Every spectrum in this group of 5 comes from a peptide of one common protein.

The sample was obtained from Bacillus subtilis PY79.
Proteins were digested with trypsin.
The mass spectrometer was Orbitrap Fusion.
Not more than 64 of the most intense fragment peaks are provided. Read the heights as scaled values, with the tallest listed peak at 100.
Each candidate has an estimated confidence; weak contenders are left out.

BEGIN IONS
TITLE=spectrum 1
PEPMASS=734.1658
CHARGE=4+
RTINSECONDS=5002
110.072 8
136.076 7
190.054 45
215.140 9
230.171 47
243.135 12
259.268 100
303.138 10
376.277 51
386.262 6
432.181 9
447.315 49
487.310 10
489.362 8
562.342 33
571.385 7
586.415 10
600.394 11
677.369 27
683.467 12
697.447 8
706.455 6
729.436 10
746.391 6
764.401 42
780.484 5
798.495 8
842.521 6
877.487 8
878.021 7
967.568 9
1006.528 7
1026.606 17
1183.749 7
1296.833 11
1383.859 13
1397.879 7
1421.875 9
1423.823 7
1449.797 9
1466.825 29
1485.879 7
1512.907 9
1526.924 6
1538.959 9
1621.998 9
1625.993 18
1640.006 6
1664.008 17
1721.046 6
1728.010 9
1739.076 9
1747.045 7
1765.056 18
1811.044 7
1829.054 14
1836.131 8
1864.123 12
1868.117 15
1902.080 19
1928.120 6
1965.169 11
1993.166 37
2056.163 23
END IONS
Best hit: [+42.0106]-M[+15.9949]IEIEK[+229.1629]PK[+229.1629]IETVEISDDAK[+229.1629]
Match confidence: confident, 99%
Fragment matches: 376.277 [y1]; 447.315 [y2]; 562.342 [y3]; 677.369 [y4]; 764.401 [y5]; 877.487 [y6]; 1006.528 [y7]; 190.054 [b1]; 303.138 [b2]; 432.181 [b3]; 1485.879 [b8]; 1728.010 [b10]; 1829.054 [b11]; 1928.120 [b12]; 746.391 [y5-H2O]; 967.568 [b6-CH4SO]; 1421.875 [b8-CH4SO]; 1664.008 [b10-CH4SO]; 1765.056 [b11-CH4SO]; 1811.044 [b11-H2O]; 1864.123 [b12-CH4SO]; 1993.166 [b13-CH4SO]; 600.394 [internal IEK[+229.1629]]; 697.447 [internal IEK[+229.1629]P]; 729.436 [internal EIEK[+229.1629]]; 798.495 [internal PK[+229.1629]IET]; 230.171 [tag ion]

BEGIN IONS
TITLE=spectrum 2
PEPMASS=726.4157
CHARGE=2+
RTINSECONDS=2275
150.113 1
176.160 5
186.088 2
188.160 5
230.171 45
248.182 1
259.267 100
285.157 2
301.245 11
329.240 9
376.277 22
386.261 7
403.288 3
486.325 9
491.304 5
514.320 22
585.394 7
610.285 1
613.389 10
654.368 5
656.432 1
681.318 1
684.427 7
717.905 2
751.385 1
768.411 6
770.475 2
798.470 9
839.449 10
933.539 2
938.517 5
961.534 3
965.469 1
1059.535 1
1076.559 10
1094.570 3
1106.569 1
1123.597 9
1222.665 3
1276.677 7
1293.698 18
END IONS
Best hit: [+229.1629]-VGQVANYDK[+229.1629]
Match confidence: confident, 99%
Fragment matches: 376.277 [y1]; 491.304 [y2]; 654.368 [y3]; 768.411 [y4]; 839.449 [y5]; 938.517 [y6]; 1123.597 [y8]; 329.240 [b1]; 386.261 [b2]; 514.320 [b3]; 613.389 [b4]; 684.427 [b5]; 798.470 [b6]; 961.534 [b7]; 1076.559 [b8]; 751.385 [y4-NH3]; 1106.569 [y8-NH3]; 1059.535 [b8-NH3]; 301.245 [a1]; 486.325 [a3]; 585.394 [a4]; 656.432 [a5]; 770.475 [a6]; 933.539 [a7]; 717.905 [p-NH3(2+)]; 186.088 [internal GQ]; 285.157 [internal GQV]; 230.171 [tag ion]

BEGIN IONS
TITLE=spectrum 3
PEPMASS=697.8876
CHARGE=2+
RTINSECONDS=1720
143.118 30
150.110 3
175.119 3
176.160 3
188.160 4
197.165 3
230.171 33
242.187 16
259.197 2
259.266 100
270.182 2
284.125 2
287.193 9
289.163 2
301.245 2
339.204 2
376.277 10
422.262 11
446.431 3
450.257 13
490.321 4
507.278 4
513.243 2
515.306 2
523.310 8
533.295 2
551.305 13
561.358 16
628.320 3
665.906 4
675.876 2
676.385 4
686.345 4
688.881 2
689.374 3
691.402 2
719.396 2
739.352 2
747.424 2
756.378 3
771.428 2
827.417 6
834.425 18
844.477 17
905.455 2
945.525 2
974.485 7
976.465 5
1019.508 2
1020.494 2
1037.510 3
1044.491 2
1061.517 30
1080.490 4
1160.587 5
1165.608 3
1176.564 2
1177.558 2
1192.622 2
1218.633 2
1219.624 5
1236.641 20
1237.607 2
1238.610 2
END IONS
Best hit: [+229.1629]-GYTPADANK[+229.1629]
Match confidence: confident, 99%
Fragment matches: 376.277 [y1]; 490.321 [y2]; 561.358 [y3]; 676.385 [y4]; 747.424 [y5]; 844.477 [y6]; 945.525 [y7]; 287.193 [b1]; 450.257 [b2]; 551.305 [b3]; 719.396 [b5]; 834.425 [b6]; 905.455 [b7]; 1019.508 [b8]; 533.295 [b3-H2O]; 259.197 [a1]; 422.262 [a2]; 523.310 [a3]; 691.402 [a5]; 688.881 [p-H2O(2+)]; 689.374 [p-NH3(2+)]; 284.125 [internal PAD]; 230.171 [tag ion]

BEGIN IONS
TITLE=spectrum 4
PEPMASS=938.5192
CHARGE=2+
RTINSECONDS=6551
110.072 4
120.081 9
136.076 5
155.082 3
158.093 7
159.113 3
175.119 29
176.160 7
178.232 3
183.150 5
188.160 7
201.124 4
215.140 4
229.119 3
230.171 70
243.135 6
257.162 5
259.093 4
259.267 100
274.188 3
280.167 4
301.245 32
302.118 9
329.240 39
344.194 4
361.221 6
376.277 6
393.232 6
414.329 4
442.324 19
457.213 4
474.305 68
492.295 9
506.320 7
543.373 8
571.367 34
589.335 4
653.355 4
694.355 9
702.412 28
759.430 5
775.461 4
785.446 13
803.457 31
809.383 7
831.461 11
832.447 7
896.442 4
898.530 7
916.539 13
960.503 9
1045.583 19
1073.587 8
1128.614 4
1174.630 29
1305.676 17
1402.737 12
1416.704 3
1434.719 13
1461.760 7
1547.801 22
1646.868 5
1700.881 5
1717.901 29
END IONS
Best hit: [+229.1629]-VLEMTIEELDLSVR
Match confidence: confident, 99%
Fragment matches: 175.119 [y1]; 274.188 [y2]; 361.221 [y3]; 474.305 [y4]; 589.335 [y5]; 831.461 [y7]; 960.503 [y8]; 1073.587 [y9]; 1305.676 [y11]; 1434.719 [y12]; 1547.801 [y13]; 329.240 [b1]; 442.324 [b2]; 571.367 [b3]; 702.412 [b4]; 803.457 [b5]; 916.539 [b6]; 1045.583 [b7]; 1174.630 [b8]; 1402.737 [b10]; 158.093 [y1-NH3]; 257.162 [y2-NH3]; 344.194 [y3-NH3]; 1416.704 [y12-H2O]; 785.446 [b5-H2O]; 898.530 [b6-H2O]; 301.245 [a1]; 414.329 [a2]; 543.373 [a3]; 775.461 [a5]; 201.124 [internal LS]; 215.140 [internal TI]; 229.119 [internal LD]; 243.135 [internal LE]; 259.093 [internal EE]; 230.171 [tag ion]

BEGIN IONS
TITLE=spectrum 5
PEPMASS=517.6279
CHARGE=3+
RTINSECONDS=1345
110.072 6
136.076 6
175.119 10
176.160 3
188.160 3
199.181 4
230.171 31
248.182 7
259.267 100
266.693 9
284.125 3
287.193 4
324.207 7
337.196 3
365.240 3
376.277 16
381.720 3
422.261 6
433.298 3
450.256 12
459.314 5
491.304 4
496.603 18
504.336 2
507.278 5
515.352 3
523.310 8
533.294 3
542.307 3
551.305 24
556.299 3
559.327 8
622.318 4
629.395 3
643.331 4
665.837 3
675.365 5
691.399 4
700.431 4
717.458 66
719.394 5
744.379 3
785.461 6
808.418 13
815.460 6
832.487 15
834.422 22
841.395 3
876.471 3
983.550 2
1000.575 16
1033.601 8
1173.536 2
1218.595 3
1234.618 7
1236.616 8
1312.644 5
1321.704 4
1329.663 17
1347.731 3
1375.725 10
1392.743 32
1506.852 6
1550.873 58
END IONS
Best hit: [+229.1629]-GYTPADANK[+229.1629]R
Match confidence: confident, 99%
Fragment matches: 175.119 [y1]; 266.693 [y2(2+)]; 717.458 [y4]; 832.487 [y5]; 1000.575 [y7]; 287.193 [b1]; 450.256 [b2]; 551.305 [b3]; 719.394 [b5]; 834.422 [b6]; 515.352 [y2-NH3]; 629.395 [y3-NH3]; 700.431 [y4-NH3]; 815.460 [y5-NH3]; 983.550 [y7-NH3]; 542.307 [y8-H2O(2+)]; 533.294 [b3-H2O]; 422.261 [a2]; 523.310 [a3]; 691.399 [a5]; 1550.873 [p]; 284.125 [internal PAD]; 136.076 [imm Y]; 230.171 [tag ion]

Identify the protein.
DNA-directed RNA polymerase subunit alpha (rpoA, P20429).

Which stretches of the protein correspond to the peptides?
MIEIEKPKIETVEISDDAK (1-19), GYTPADANK (147-155), GYTPADANKR (147-156), VGQVANYDK (185-193), VLEMTIEELDLSVR (248-261).

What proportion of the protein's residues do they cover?
The coverage comes to 52 of 314 residues, or 17%.